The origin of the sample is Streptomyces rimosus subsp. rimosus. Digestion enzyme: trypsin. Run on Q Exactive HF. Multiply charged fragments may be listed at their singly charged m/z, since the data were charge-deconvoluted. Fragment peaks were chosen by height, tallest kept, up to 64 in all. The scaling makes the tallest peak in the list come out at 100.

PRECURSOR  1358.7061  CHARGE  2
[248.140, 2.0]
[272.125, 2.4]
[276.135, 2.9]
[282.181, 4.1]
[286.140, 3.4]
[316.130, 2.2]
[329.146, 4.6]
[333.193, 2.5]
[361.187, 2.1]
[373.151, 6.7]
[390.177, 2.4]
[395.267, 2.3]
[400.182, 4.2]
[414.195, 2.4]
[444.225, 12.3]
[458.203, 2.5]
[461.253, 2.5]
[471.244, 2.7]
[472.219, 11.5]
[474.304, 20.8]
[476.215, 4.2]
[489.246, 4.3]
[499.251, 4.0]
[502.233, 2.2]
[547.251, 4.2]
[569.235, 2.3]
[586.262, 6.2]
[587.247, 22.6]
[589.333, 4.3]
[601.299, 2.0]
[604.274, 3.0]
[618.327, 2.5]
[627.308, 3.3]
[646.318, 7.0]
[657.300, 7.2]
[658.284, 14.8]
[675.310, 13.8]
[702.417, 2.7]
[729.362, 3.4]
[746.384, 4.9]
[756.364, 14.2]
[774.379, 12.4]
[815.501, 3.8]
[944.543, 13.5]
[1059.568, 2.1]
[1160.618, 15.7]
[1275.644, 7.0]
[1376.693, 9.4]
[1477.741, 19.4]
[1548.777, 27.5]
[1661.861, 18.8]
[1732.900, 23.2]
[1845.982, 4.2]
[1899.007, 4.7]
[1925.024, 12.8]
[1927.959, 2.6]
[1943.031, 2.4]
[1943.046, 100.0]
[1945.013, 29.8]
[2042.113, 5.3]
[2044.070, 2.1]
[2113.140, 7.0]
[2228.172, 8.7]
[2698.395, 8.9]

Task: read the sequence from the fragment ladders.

At charge 2+, a precursor m/z of 1358.7061 gives a neutral mass of 2715.398 Da.

y series, read from the C-terminus, starting from water plus a proton (19.018):
y ion 474.304: +455.286 = an unassigned stretch
y ion 589.333: +115.029 = D
y ion 702.417: +113.084 = L/I
y ion 815.501: +113.084 = L/I
y ion 944.543: +129.042 = E
y ion 1059.568: +115.025 = D
y ion 1160.618: +101.050 = T
y ion 1275.644: +115.026 = D
y ion 1376.693: +101.049 = T
y ion 1477.741: +101.048 = T
y ion 1548.777: +71.036 = A
y ion 1661.861: +113.084 = L/I
y ion 1732.900: +71.039 = A
y ion 1845.982: +113.082 = L/I
y ion 1943.031: +97.049 = P
y ion 2042.113: +99.082 = V
y ion 2113.140: +71.027 = A
y ion 2228.172: +115.032 = D
The gap from the last y ion to the whole peptide (MH+) is 488.23, which corresponds to an unassigned stretch

b series, read from the N-terminus, starting from a proton (1.007):
b2 276.135: +275.128 = possibly F + Q, or K + M(+15.99) (order not shown)
b ion 390.177: +114.042 = maybe N, or G + G
b ion 489.246: +99.069 = V
b ion 604.274: +115.028 = D
b ion 675.310: +71.036 = A
b ion 774.379: +99.069 = V

Putting the steps together: <275.128><114.042>VDAVPLALATTDTDELLD<455.286>. This is not a full sequence. I and L are not distinguished.

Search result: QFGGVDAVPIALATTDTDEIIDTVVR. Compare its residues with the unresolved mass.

275.128 = QF (calculated 275.127)
114.042 = GG (calculated 114.043)
455.286 = TVVR (calculated 455.286)
The whole peptide comes to 2715.397 Da, against 2715.398 measured.

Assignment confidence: very high, 99%
Ion assignments:
m/z 1548.777: y14
m/z 1732.900: y16
m/z 587.247: b6-NH3
m/z 474.304: y4
m/z 1477.741: y13
m/z 1661.861: y15
m/z 1160.618: y10
m/z 658.284: b7-NH3
m/z 756.364: b8-H2O
m/z 675.310: b7
m/z 944.543: y8
m/z 1925.024: y18-H2O
m/z 774.379: b8
m/z 472.219: b5-NH3
m/z 1376.693: y12
m/z 2228.172: y21
m/z 657.300: b7-H2O
m/z 1275.644: y11
m/z 2113.140: y20
m/z 373.151: b4-NH3
m/z 586.262: b6-H2O
m/z 2042.113: y19
m/z 746.384: a8
m/z 329.146: int GGVD
m/z 489.246: b5
m/z 589.333: y5
m/z 1845.982: y17
m/z 282.181: int PIA
m/z 815.501: y7
m/z 286.140: int VDA
m/z 604.274: b6
m/z 276.135: b2
m/z 702.417: y6
m/z 471.244: int DEII
m/z 461.253: a5
m/z 1943.031: y18
m/z 390.177: b4
m/z 272.125: int GVD
m/z 395.267: int PIAL
m/z 316.130: b3-NH3
m/z 361.187: int FGGV
m/z 1059.568: y9
m/z 248.140: a2